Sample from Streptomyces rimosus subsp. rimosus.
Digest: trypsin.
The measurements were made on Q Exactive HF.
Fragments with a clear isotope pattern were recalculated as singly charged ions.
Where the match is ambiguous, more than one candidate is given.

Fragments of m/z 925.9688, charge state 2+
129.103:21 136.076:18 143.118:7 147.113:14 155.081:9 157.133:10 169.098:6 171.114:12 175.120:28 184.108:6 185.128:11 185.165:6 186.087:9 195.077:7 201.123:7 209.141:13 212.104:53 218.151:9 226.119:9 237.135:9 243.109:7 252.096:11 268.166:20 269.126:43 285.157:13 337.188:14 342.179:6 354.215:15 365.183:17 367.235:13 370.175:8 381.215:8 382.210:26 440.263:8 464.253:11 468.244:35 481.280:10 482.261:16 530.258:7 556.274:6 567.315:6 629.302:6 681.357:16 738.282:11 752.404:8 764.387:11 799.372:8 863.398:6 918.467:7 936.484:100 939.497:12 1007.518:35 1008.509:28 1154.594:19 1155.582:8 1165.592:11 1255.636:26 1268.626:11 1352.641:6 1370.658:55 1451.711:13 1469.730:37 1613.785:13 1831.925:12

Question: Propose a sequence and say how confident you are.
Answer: NPGLVDTFAPSANVSYAK, high

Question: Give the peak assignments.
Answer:
147.113  y1
218.151  y2
381.215  y3
468.244  y4
567.315  y5
681.357  y6
936.484  y9
1007.518  y10
1154.594  y11
1255.636  y12
1370.658  y13
1469.730  y14
212.104  b2
269.126  b3
382.210  b4
481.280  b5
129.103  y1-H2O
201.123  y2-NH3
918.467  y9-H2O
1352.641  y13-H2O
1451.711  y14-H2O
195.077  b2-NH3
252.096  b3-NH3
365.183  b4-NH3
464.253  b5-NH3
184.108  a2
354.215  a4
143.118  GL-CO internal
155.081  PG internal
169.098  AP internal
171.114  GL internal
186.087  AN internal
268.166  PGL internal
285.157  ANV internal
367.235  PGLV internal
370.175  PSAN internal
482.261  PGLVD internal
556.274  PSANVS internal
136.076  imm(Y)

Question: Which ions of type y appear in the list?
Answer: y1, y2, y3, y4, y5, y6, y9, y10, y11, y12, y13 and y14.

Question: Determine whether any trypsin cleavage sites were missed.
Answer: Zero.